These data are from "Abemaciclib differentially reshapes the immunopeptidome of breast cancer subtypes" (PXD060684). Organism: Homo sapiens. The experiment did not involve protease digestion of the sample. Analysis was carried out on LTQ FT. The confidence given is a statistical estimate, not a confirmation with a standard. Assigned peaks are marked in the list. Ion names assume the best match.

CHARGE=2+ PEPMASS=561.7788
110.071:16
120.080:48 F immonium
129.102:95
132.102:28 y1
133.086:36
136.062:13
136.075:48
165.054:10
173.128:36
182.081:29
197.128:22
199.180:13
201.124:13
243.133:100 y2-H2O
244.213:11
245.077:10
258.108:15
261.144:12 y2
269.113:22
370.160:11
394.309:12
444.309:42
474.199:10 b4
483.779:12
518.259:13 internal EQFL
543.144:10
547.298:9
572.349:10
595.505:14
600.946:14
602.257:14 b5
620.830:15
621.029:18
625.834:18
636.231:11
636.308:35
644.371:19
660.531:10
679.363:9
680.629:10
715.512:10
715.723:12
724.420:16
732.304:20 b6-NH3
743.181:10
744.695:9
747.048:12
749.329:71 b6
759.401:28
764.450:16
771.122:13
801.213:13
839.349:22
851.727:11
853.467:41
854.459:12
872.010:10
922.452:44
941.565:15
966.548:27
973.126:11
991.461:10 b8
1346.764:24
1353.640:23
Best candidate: ICQEQFLEL, 99%
Molecular formula: C50H79N11O16S
Error: +0.3 ppm
Species: Homo sapiens
Precursor neutral mass: 1121.543 Da
Order not fixed by the main ion series: I1-E4
Probable second peptide in the scan: GVIEKLLTSY (2+), giving 182.081 (y1), 269.113 (y2), 370.160 (y3), 724.420 (y6), 853.467 (y7), 941.565 (b9), 966.548 (y8)